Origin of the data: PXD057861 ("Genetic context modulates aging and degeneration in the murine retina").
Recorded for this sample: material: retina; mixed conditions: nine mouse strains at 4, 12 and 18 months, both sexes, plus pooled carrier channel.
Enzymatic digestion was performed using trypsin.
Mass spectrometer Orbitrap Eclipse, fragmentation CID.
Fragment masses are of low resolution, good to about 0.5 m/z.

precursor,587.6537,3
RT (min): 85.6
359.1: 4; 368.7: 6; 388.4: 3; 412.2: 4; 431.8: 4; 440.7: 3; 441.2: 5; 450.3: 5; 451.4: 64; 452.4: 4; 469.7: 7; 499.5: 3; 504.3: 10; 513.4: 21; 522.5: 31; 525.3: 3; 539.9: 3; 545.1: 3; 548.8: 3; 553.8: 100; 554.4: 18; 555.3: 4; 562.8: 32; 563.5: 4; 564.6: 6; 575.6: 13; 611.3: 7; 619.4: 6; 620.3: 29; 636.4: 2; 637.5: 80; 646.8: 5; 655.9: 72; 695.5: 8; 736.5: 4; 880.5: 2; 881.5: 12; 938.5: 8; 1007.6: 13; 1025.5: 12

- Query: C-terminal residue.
  That is lysine (K).

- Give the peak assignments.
    451.4 y1 +K[+304.2071]
  522.5 y2 +A
  637.5 y3 +D
  736.5 y4 +V
  412.2 y5++ +S
  880.5 y6 +G
  440.7 y6++
  695.5 b3 +[+304.2071]-FQD
  881.5 b4 +W
  938.5 b5 +G
  469.7 b5++
  1025.5 b6 +S
  513.4 b6++
  562.8 b7++ +V
  620.3 b8++ +D
  619.4 y3-H2O
  431.8 y6-H2O++
  1007.6 b6-H2O
  504.3 b6-H2O++
  553.8 b7-H2O++

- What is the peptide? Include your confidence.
  [+304.2071]-FQDWGSVDAK[+304.2071]
Certainty: 0.99

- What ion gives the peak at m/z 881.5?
  The peak at m/z 881.5 comes from b4, that is, the first 4 residues (FQDW), charge 1+.

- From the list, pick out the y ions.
  y1, y2, y3, y4, y5 and y6.

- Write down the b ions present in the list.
  b3, b4, b5, b6, b7 and b8.

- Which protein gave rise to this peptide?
  Gamma-crystallin C (Crygc, Q61597), residues 154 to 163.